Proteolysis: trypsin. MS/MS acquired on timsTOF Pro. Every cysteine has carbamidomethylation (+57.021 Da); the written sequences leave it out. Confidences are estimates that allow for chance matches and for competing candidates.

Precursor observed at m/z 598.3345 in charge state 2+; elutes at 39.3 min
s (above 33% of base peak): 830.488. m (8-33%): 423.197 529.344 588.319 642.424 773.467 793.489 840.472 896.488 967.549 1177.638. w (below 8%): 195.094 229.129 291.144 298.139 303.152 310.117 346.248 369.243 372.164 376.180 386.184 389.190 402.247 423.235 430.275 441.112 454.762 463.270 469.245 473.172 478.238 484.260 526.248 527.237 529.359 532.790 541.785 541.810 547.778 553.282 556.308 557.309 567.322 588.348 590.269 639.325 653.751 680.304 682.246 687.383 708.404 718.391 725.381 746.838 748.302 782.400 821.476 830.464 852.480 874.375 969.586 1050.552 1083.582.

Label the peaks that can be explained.
y4 at 430.275, y5 at 529.344, y6 at 642.424, y7 at 773.467, y8 at 830.488, y9 at 967.549, y10++ at 541.785, b4 at 423.197, y10-H2O++ at 532.790

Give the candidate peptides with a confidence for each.
LDHGMIVGVVR
How sure: confident
Competing matches: n/a